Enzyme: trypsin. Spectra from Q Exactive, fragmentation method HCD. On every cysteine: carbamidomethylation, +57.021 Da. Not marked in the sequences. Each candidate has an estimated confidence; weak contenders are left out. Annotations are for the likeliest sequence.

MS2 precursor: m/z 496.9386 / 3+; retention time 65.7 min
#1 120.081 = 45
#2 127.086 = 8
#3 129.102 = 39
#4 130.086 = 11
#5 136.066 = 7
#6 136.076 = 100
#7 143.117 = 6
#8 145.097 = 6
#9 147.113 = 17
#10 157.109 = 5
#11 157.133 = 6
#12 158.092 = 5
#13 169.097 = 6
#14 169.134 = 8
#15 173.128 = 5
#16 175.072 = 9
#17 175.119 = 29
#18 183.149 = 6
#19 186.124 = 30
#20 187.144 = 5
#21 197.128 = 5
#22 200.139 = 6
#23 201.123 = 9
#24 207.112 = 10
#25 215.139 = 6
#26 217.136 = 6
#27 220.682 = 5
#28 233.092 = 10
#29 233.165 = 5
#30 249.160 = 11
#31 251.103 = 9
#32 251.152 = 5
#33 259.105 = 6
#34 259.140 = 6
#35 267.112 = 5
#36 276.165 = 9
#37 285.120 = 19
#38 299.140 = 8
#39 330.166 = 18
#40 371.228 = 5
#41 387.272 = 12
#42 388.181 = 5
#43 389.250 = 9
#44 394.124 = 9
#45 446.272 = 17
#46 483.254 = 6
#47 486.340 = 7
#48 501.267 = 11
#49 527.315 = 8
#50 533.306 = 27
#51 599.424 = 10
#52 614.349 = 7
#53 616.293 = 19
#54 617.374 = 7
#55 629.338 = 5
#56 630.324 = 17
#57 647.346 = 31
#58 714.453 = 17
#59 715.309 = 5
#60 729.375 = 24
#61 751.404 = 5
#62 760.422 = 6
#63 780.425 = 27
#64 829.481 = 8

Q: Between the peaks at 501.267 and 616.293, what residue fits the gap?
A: The spacing comes out at 115.026. That corresponds to aspartate (D), residue mass 115.027.

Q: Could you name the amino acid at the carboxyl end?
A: Arginine, written R.

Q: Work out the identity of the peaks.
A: 175.119 = y1 +R | 276.165 = y2 +T | 389.250 = y3 +I | 446.272 = y4 +G | 533.306 = y5 +S | 647.346 = y6 +N | 760.422 = y7 +L | 388.181 = b4 | 501.267 = b5 +I | 616.293 = b6 +D | 729.375 = b7 +I | 157.109 = y1-H2O | 158.092 = y1-NH3 | 259.140 = y2-NH3 | 186.124 = y3-H2O++ | 629.338 = y6-H2O | 630.324 = y6-NH3 | 483.254 = b5-H2O | 175.072 = a2 | 259.105 = internal-NSG

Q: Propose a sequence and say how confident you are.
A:
* DSGKIDILNSGITR - confident

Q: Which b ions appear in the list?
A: b4, b5, b6 and b7.

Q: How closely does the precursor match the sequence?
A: Referenced to the computed m/z of 496.9387, the error is -0.3 ppm.

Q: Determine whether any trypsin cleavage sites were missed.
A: The number of missed sites is 1: after K4.

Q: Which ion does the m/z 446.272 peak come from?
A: The signal at m/z 446.272 is annotated y4: the last 4 residues (GITR), charge 1+.